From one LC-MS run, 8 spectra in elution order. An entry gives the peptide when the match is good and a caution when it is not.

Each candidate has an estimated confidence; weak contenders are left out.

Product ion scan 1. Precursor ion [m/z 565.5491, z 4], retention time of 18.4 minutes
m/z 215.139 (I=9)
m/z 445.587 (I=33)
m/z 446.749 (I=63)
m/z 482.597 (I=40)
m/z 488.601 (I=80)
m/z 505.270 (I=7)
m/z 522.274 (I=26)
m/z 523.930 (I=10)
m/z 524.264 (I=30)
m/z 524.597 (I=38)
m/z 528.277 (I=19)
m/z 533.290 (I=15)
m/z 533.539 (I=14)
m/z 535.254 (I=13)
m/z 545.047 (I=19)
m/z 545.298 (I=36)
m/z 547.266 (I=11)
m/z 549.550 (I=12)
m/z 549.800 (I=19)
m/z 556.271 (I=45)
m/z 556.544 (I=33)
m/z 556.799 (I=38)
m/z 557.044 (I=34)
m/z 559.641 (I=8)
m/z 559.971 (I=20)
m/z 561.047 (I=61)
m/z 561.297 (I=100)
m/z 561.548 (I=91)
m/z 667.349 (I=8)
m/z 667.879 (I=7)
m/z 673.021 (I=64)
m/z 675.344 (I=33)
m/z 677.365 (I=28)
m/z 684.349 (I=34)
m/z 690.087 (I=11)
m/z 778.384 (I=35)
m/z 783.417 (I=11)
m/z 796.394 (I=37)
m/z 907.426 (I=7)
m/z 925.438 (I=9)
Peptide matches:
1. ELPRGAGDEGKKESKIERLM[Oxidation] (90%)
Theoretical neutral mass: 2258.1689 Da; Precursor neutral mass: 2258.167 Da
What each peak is:
m/z 215.139 (I=9) "a2+"
m/z 445.587 (I=33) "y11+++"
m/z 446.749 (I=63) "y7++"
m/z 482.597 (I=40) "unassigned"
m/z 488.601 (I=80) "y12+++"
m/z 505.270 (I=7) "unassigned"
m/z 522.274 (I=26) "unassigned"
m/z 523.930 (I=10) "unassigned"
m/z 524.264 (I=30) "unassigned"
m/z 524.597 (I=38) "unassigned"
m/z 528.277 (I=19) "b15+++"
m/z 533.290 (I=15) "y19++++"
m/z 533.539 (I=14) "y19++++ isotope"
m/z 535.254 (I=13) "unassigned"
m/z 545.047 (I=19) "unassigned"
m/z 545.298 (I=36) "unassigned"
m/z 547.266 (I=11) "b11-NH3++"
m/z 549.550 (I=12) "precursor-CH4SO++++"
m/z 549.800 (I=19) "precursor-CH4SO++++ isotope"
m/z 556.271 (I=45) "unassigned"
m/z 556.544 (I=33) "unassigned"
m/z 556.799 (I=38) "unassigned"
m/z 557.044 (I=34) "unassigned"
m/z 559.641 (I=8) "unassigned"
m/z 559.971 (I=20) "unassigned"
m/z 561.047 (I=61) "precursor-H2O++++"
m/z 561.297 (I=100) "precursor-NH3++++"
m/z 561.548 (I=91) "precursor-NH3++++ isotope"
m/z 667.349 (I=8) "unassigned"
m/z 667.879 (I=7) "y11++"
m/z 673.021 (I=64) "y18+++"
m/z 675.344 (I=33) "b13-H2O++"
m/z 677.365 (I=28) "y5+"
m/z 684.349 (I=34) "b13++"
m/z 690.087 (I=11) "unassigned"
m/z 778.384 (I=35) "b8-H2O+"
m/z 783.417 (I=11) "unassigned"
m/z 796.394 (I=37) "b8+"
m/z 907.426 (I=7) "b9-H2O+"
m/z 925.438 (I=9) "b9+"

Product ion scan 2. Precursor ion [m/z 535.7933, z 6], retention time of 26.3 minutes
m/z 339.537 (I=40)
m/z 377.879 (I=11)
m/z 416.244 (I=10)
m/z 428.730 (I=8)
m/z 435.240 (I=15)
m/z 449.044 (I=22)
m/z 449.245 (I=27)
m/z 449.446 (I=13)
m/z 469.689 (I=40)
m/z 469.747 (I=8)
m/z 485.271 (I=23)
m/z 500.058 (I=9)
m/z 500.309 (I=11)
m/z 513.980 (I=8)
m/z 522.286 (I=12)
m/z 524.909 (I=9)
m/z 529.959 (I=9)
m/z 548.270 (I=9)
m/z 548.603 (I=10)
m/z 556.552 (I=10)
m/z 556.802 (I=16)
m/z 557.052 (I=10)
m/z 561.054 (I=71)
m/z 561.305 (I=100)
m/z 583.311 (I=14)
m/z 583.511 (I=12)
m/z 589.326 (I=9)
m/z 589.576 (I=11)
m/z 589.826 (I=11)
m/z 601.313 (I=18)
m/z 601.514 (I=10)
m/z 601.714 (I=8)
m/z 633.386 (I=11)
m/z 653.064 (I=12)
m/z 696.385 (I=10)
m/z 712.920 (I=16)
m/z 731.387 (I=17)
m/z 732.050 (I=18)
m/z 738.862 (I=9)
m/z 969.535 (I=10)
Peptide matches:
1. GLKGAKDADLPITKGPQTTGEN[Deamidated]GKGGSVRSRL (45%)
Precursor neutral mass: 3208.716 Da
What each peak is:
m/z 339.537 (I=40) "y10+++"
m/z 377.879 (I=11) "y11+++"
m/z 416.244 (I=10) "y8++"
m/z 428.730 (I=8) "b9++"
m/z 435.240 (I=15) "unassigned"
m/z 449.044 (I=22) "unassigned"
m/z 449.245 (I=27) "unassigned"
m/z 449.446 (I=13) "unassigned"
m/z 469.689 (I=40) "unassigned"
m/z 469.747 (I=8) "unassigned"
m/z 485.271 (I=23) "b10++"
m/z 500.058 (I=9) "unassigned"
m/z 500.309 (I=11) "unassigned"
m/z 513.980 (I=8) "unassigned"
m/z 522.286 (I=12) "unassigned"
m/z 524.909 (I=9) "unassigned"
m/z 529.959 (I=9) "unassigned"
m/z 548.270 (I=9) "unassigned"
m/z 548.603 (I=10) "unassigned"
m/z 556.552 (I=10) "unassigned"
m/z 556.802 (I=16) "unassigned"
m/z 557.052 (I=10) "unassigned"
m/z 561.054 (I=71) "unassigned"
m/z 561.305 (I=100) "unassigned"
m/z 583.311 (I=14) "unassigned"
m/z 583.511 (I=12) "unassigned"
m/z 589.326 (I=9) "unassigned"
m/z 589.576 (I=11) "unassigned"
m/z 589.826 (I=11) "unassigned"
m/z 601.313 (I=18) "y18+++"
m/z 601.514 (I=10) "unassigned"
m/z 601.714 (I=8) "unassigned"
m/z 633.386 (I=11) "unassigned"
m/z 653.064 (I=12) "unassigned"
m/z 696.385 (I=10) "unassigned"
m/z 712.920 (I=16) "unassigned"
m/z 731.387 (I=17) "unassigned"
m/z 732.050 (I=18) "b22+++"
m/z 738.862 (I=9) "unassigned"
m/z 969.535 (I=10) "b10+"

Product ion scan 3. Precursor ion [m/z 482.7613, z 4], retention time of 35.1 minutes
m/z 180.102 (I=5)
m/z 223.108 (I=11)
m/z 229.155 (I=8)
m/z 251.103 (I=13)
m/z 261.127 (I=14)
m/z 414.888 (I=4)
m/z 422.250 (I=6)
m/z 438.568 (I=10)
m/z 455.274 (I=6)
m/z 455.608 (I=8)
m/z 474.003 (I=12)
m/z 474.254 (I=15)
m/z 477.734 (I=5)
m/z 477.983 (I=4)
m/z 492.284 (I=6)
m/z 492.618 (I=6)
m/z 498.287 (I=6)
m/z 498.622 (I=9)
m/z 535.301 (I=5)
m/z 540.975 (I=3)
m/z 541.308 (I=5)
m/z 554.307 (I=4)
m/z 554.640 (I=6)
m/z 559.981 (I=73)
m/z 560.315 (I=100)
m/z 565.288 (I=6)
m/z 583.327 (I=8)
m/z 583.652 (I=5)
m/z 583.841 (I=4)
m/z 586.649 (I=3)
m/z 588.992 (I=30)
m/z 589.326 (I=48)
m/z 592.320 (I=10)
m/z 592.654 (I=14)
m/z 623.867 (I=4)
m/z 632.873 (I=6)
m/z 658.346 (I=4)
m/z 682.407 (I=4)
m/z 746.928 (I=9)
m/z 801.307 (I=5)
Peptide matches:
1. YSGQEVVNLKGEKIQVH (90%)
Theoretical neutral mass: 1927.0163 Da; Precursor neutral mass: 1927.016 Da
What each peak is:
m/z 180.102 (I=5) "unassigned"
m/z 223.108 (I=11) "a2+"
m/z 229.155 (I=8) "unassigned"
m/z 251.103 (I=13) "b2+"
m/z 261.127 (I=14) "unassigned"
m/z 414.888 (I=4) "unassigned"
m/z 422.250 (I=6) "y11+++"
m/z 438.568 (I=10) "unassigned"
m/z 455.274 (I=6) "y12+++"
m/z 455.608 (I=8) "y12+++ isotope"
m/z 474.003 (I=12) "unassigned"
m/z 474.254 (I=15) "unassigned"
m/z 477.734 (I=5) "unassigned"
m/z 477.983 (I=4) "unassigned"
m/z 492.284 (I=6) "unassigned"
m/z 492.618 (I=6) "unassigned"
m/z 498.287 (I=6) "y13+++"
m/z 498.622 (I=9) "y13+++ isotope"
m/z 535.301 (I=5) "unassigned"
m/z 540.975 (I=3) "y14+++"
m/z 541.308 (I=5) "y14+++ isotope"
m/z 554.307 (I=4) "unassigned"
m/z 554.640 (I=6) "unassigned"
m/z 559.981 (I=73) "y15+++"
m/z 560.315 (I=100) "y15+++ isotope"
m/z 565.288 (I=6) "unassigned"
m/z 583.327 (I=8) "unassigned"
m/z 583.652 (I=5) "unassigned"
m/z 583.841 (I=4) "unassigned"
m/z 586.649 (I=3) "unassigned"
m/z 588.992 (I=30) "y16+++"
m/z 589.326 (I=48) "y16+++ isotope"
m/z 592.320 (I=10) "unassigned"
m/z 592.654 (I=14) "unassigned"
m/z 623.867 (I=4) "y11-H2O++"
m/z 632.873 (I=6) "y11++"
m/z 658.346 (I=4) "unassigned"
m/z 682.407 (I=4) "y12++"
m/z 746.928 (I=9) "y13++"
m/z 801.307 (I=5) "unassigned"

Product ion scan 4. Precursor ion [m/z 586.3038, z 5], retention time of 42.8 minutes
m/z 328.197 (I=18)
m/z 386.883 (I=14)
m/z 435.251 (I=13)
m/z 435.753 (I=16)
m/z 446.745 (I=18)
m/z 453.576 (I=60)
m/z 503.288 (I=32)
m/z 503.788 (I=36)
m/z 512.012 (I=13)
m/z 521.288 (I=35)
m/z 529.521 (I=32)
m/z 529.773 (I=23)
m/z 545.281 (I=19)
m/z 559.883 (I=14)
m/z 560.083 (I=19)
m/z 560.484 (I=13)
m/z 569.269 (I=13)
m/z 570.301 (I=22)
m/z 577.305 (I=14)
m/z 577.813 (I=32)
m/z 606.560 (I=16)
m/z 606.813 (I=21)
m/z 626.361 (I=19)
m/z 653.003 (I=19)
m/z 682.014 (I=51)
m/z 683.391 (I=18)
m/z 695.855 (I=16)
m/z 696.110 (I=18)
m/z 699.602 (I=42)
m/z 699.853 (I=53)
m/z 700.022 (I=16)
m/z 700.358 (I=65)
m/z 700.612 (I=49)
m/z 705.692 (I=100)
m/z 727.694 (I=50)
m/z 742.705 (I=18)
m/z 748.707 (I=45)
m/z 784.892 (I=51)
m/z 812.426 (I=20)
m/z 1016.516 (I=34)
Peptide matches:
1. GAVRGELEASQAGRADAERRARDVSGEL isolated at M+1 (90%)
Theoretical neutral mass: 2925.4765 Da; Precursor neutral mass: 2926.483 Da (M+1 peak)
What each peak is:
m/z 328.197 (I=18) "unassigned"
m/z 386.883 (I=14) "y10+++"
m/z 435.251 (I=13) "unassigned"
m/z 435.753 (I=16) "unassigned"
m/z 446.745 (I=18) "unassigned"
m/z 453.576 (I=60) "y12+++"
m/z 503.288 (I=32) "unassigned"
m/z 503.788 (I=36) "unassigned"
m/z 512.012 (I=13) "unassigned"
m/z 521.288 (I=35) "unassigned"
m/z 529.521 (I=32) "unassigned"
m/z 529.773 (I=23) "unassigned"
m/z 545.281 (I=19) "unassigned"
m/z 559.883 (I=14) "unassigned"
m/z 560.083 (I=19) "unassigned"
m/z 560.484 (I=13) "unassigned"
m/z 569.269 (I=13) "unassigned"
m/z 570.301 (I=22) "b6+"
m/z 577.305 (I=14) "unassigned"
m/z 577.813 (I=32) "unassigned"
m/z 606.560 (I=16) "unassigned"
m/z 606.813 (I=21) "unassigned"
m/z 626.361 (I=19) "unassigned"
m/z 653.003 (I=19) "y18+++"
m/z 682.014 (I=51) "y19+++"
m/z 683.391 (I=18) "unassigned"
m/z 695.855 (I=16) "unassigned"
m/z 696.110 (I=18) "unassigned"
m/z 699.602 (I=42) "unassigned"
m/z 699.853 (I=53) "unassigned"
m/z 700.022 (I=16) "unassigned"
m/z 700.358 (I=65) "unassigned"
m/z 700.612 (I=49) "unassigned"
m/z 705.692 (I=100) "y20+++"
m/z 727.694 (I=50) "unassigned"
m/z 742.705 (I=18) "unassigned"
m/z 748.707 (I=45) "y21+++"
m/z 784.892 (I=51) "b16++"
m/z 812.426 (I=20) "b8+"
m/z 1016.516 (I=34) "unassigned"

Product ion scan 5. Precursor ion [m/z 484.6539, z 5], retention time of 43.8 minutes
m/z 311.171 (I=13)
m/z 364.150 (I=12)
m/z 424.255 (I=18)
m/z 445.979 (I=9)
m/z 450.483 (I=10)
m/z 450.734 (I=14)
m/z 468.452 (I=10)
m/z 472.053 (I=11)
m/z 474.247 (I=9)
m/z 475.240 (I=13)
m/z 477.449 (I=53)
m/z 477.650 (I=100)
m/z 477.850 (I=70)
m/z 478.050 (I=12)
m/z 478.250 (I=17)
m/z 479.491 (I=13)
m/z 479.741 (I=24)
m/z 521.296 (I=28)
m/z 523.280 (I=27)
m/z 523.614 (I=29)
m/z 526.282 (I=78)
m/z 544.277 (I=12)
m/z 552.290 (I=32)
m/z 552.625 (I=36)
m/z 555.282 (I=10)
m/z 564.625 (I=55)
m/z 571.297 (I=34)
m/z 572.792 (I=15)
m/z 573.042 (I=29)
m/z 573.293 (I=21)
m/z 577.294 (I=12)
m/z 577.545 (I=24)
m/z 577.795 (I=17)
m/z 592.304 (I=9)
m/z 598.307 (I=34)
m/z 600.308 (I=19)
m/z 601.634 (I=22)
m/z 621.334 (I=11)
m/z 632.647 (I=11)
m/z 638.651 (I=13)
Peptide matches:
1. IAHLADSGSLDM[Oxidation]IKEAQTRHPL (40%)
Precursor neutral mass: 2418.233 Da
What each peak is:
m/z 311.171 (I=13) "b6++"
m/z 364.150 (I=12) "unassigned"
m/z 424.255 (I=18) "unassigned"
m/z 445.979 (I=9) "unassigned"
m/z 450.483 (I=10) "unassigned"
m/z 450.734 (I=14) "unassigned"
m/z 468.452 (I=10) "unassigned"
m/z 472.053 (I=11) "unassigned"
m/z 474.247 (I=9) "b10-H2O++"
m/z 475.240 (I=13) "unassigned"
m/z 477.449 (I=53) "unassigned"
m/z 477.650 (I=100) "unassigned"
m/z 477.850 (I=70) "unassigned"
m/z 478.050 (I=12) "unassigned"
m/z 478.250 (I=17) "unassigned"
m/z 479.491 (I=13) "unassigned"
m/z 479.741 (I=24) "unassigned"
m/z 521.296 (I=28) "unassigned"
m/z 523.280 (I=27) "y13+++"
m/z 523.614 (I=29) "y13+++ isotope"
m/z 526.282 (I=78) "unassigned"
m/z 544.277 (I=12) "unassigned"
m/z 552.290 (I=32) "y14+++"
m/z 552.625 (I=36) "y14+++ isotope"
m/z 555.282 (I=10) "unassigned"
m/z 564.625 (I=55) "unassigned"
m/z 571.297 (I=34) "y15+++"
m/z 572.792 (I=15) "unassigned"
m/z 573.042 (I=29) "unassigned"
m/z 573.293 (I=21) "unassigned"
m/z 577.294 (I=12) "unassigned"
m/z 577.545 (I=24) "unassigned"
m/z 577.795 (I=17) "unassigned"
m/z 592.304 (I=9) "unassigned"
m/z 598.307 (I=34) "unassigned"
m/z 600.308 (I=19) "y16+++"
m/z 601.634 (I=22) "unassigned"
m/z 621.334 (I=11) "b6+"
m/z 632.647 (I=11) "unassigned"
m/z 638.651 (I=13) "y17+++"

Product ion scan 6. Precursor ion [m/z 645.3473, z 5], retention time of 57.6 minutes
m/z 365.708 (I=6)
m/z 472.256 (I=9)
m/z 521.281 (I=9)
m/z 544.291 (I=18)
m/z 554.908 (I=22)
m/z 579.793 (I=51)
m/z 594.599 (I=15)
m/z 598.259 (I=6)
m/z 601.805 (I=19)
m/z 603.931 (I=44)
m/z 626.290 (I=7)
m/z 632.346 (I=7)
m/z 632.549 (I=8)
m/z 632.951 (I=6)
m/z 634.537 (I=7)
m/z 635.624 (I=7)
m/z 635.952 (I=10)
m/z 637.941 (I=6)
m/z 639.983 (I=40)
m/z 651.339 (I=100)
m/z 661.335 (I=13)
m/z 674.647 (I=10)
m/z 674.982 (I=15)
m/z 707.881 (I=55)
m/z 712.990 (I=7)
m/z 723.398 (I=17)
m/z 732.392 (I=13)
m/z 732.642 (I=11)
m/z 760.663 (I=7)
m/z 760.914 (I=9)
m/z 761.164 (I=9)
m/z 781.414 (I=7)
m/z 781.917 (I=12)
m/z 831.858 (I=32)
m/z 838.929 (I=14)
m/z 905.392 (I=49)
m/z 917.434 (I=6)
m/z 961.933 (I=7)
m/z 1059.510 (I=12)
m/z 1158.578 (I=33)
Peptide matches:
1. STLKQVM[Oxidation]EEKVTATNVDIARVAPKYHLY isolated at M+2 (60%)
Precursor neutral mass: 3221.700 Da (M+2 peak)
What each peak is:
m/z 365.708 (I=6) "unassigned"
m/z 472.256 (I=9) "unassigned"
m/z 521.281 (I=9) "unassigned"
m/z 544.291 (I=18) "unassigned"
m/z 554.908 (I=22) "unassigned"
m/z 579.793 (I=51) "unassigned"
m/z 594.599 (I=15) "unassigned"
m/z 598.259 (I=6) "unassigned"
m/z 601.805 (I=19) "unassigned"
m/z 603.931 (I=44) "unassigned"
m/z 626.290 (I=7) "unassigned"
m/z 632.346 (I=7) "unassigned"
m/z 632.549 (I=8) "unassigned"
m/z 632.951 (I=6) "unassigned"
m/z 634.537 (I=7) "unassigned"
m/z 635.624 (I=7) "unassigned"
m/z 635.952 (I=10) "unassigned"
m/z 637.941 (I=6) "unassigned"
m/z 639.983 (I=40) "unassigned"
m/z 651.339 (I=100) "unassigned"
m/z 661.335 (I=13) "unassigned"
m/z 674.647 (I=10) "unassigned"
m/z 674.982 (I=15) "unassigned"
m/z 707.881 (I=55) "unassigned"
m/z 712.990 (I=7) "unassigned"
m/z 723.398 (I=17) "y12++"
m/z 732.392 (I=13) "unassigned"
m/z 732.642 (I=11) "unassigned"
m/z 760.663 (I=7) "unassigned"
m/z 760.914 (I=9) "unassigned"
m/z 761.164 (I=9) "unassigned"
m/z 781.414 (I=7) "unassigned"
m/z 781.917 (I=12) "b14++"
m/z 831.858 (I=32) "unassigned"
m/z 838.929 (I=14) "b15++"
m/z 905.392 (I=49) "unassigned"
m/z 917.434 (I=6) "unassigned"
m/z 961.933 (I=7) "unassigned"
m/z 1059.510 (I=12) "unassigned"
m/z 1158.578 (I=33) "unassigned"

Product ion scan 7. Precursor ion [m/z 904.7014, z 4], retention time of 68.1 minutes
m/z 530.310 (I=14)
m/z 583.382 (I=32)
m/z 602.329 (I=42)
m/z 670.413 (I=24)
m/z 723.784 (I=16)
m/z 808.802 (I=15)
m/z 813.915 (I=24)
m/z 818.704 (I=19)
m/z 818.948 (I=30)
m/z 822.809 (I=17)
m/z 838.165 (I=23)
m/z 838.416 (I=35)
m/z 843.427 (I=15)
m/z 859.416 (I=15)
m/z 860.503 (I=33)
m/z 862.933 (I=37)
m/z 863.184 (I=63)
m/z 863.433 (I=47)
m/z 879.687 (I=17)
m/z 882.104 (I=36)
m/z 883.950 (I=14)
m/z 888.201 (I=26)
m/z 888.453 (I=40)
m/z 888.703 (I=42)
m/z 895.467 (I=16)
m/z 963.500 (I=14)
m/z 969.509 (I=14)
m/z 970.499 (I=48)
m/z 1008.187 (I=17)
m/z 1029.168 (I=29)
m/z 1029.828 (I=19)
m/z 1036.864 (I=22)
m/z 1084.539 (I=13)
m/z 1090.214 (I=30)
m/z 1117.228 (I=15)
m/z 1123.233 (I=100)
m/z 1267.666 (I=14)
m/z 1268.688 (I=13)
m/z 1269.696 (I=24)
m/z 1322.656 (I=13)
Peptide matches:
1. VM[Oxidation]VC[Carbamidomethyl]SDTSAAHSIISIKQDEDKIVPIDDHKVF isolated at M+2 (90%)
Theoretical neutral mass: 3612.7804 Da; Precursor neutral mass: 3614.776 Da (M+2 peak)
What each peak is:
m/z 530.310 (I=14) "y4+"
m/z 583.382 (I=32) "unassigned"
m/z 602.329 (I=42) "unassigned"
m/z 670.413 (I=24) "unassigned"
m/z 723.784 (I=16) "unassigned"
m/z 808.802 (I=15) "unassigned"
m/z 813.915 (I=24) "unassigned"
m/z 818.704 (I=19) "unassigned"
m/z 818.948 (I=30) "unassigned"
m/z 822.809 (I=17) "unassigned"
m/z 838.165 (I=23) "unassigned"
m/z 838.416 (I=35) "unassigned"
m/z 843.427 (I=15) "unassigned"
m/z 859.416 (I=15) "unassigned"
m/z 860.503 (I=33) "unassigned"
m/z 862.933 (I=37) "unassigned"
m/z 863.184 (I=63) "unassigned"
m/z 863.433 (I=47) "unassigned"
m/z 879.687 (I=17) "unassigned"
m/z 882.104 (I=36) "b24+++"
m/z 883.950 (I=14) "unassigned"
m/z 888.201 (I=26) "precursor-CH4SO++++"
m/z 888.453 (I=40) "precursor-CH4SO++++ isotope"
m/z 888.703 (I=42) "precursor-CH4SO++++ 2nd isotope"
m/z 895.467 (I=16) "unassigned"
m/z 963.500 (I=14) "y16++"
m/z 969.509 (I=14) "y26+++"
m/z 970.499 (I=48) "y8+"
m/z 1008.187 (I=17) "unassigned"
m/z 1029.168 (I=29) "unassigned"
m/z 1029.828 (I=19) "unassigned"
m/z 1036.864 (I=22) "y28+++"
m/z 1084.539 (I=13) "unassigned"
m/z 1090.214 (I=30) "y29+++"
m/z 1117.228 (I=15) "b30+++"
m/z 1123.233 (I=100) "y30+++"
m/z 1267.666 (I=14) "unassigned"
m/z 1268.688 (I=13) "unassigned"
m/z 1269.696 (I=24) "unassigned"
m/z 1322.656 (I=13) "b24++"

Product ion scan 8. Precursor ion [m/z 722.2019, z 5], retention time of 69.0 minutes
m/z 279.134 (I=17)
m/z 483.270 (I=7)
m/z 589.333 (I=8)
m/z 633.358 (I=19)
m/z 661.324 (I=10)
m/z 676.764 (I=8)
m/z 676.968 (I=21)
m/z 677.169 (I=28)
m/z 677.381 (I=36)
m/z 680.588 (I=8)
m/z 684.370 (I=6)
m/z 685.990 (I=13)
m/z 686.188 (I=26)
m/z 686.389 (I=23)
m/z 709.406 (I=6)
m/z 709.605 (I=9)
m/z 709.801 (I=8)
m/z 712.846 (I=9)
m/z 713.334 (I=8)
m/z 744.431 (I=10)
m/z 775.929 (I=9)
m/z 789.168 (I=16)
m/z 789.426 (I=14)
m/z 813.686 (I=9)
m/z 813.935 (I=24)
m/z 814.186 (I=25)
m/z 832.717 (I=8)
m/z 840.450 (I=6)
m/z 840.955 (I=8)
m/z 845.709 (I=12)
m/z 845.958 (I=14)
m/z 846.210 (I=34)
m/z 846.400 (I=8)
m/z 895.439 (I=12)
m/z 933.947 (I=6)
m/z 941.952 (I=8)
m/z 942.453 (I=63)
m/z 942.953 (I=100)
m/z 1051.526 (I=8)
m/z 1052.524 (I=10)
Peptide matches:
1. IIKVLAKSM[Oxidation]DTSLAPDKVELATISRDAASGKVVY isolated at M+1 (60%)
Precursor neutral mass: 3605.973 Da (M+1 peak)
What each peak is:
m/z 279.134 (I=17) "unassigned"
m/z 483.270 (I=7) "unassigned"
m/z 589.333 (I=8) "unassigned"
m/z 633.358 (I=19) "y12++"
m/z 661.324 (I=10) "unassigned"
m/z 676.764 (I=8) "y32^5"
m/z 676.968 (I=21) "y32^5 isotope"
m/z 677.169 (I=28) "y32^5 2nd isotope"
m/z 677.381 (I=36) "unassigned"
m/z 680.588 (I=8) "unassigned"
m/z 684.370 (I=6) "unassigned"
m/z 685.990 (I=13) "unassigned"
m/z 686.188 (I=26) "unassigned"
m/z 686.389 (I=23) "unassigned"
m/z 709.406 (I=6) "unassigned"
m/z 709.605 (I=9) "unassigned"
m/z 709.801 (I=8) "unassigned"
m/z 712.846 (I=9) "unassigned"
m/z 713.334 (I=8) "unassigned"
m/z 744.431 (I=10) "b14++"
m/z 775.929 (I=9) "y15++"
m/z 789.168 (I=16) "unassigned"
m/z 789.426 (I=14) "unassigned"
m/z 813.686 (I=9) "unassigned"
m/z 813.935 (I=24) "unassigned"
m/z 814.186 (I=25) "unassigned"
m/z 832.717 (I=8) "unassigned"
m/z 840.450 (I=6) "y16++"
m/z 840.955 (I=8) "y16++ isotope"
m/z 845.709 (I=12) "unassigned"
m/z 845.958 (I=14) "unassigned"
m/z 846.210 (I=34) "unassigned"
m/z 846.400 (I=8) "unassigned"
m/z 895.439 (I=12) "unassigned"
m/z 933.947 (I=6) "unassigned"
m/z 941.952 (I=8) "unassigned"
m/z 942.453 (I=63) "unassigned"
m/z 942.953 (I=100) "unassigned"
m/z 1051.526 (I=8) "unassigned"
m/z 1052.524 (I=10) "unassigned"

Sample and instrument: The specimen is from Chlamydomonas reinhardtii. Conditions of this sample: run type: fraction series; strain: UTEX 90; material: whole-cell native extract; treatment: DSSO crosslinking (0.5 mM, 1 hour); extract: size exclusion chromatography fraction of native extract; fraction: SEC fraction 16. Proteins were subjected to digestion with chymotrypsin. Tandem mass spectra were obtained on Orbitrap Fusion Lumos by means of CID fragmentation.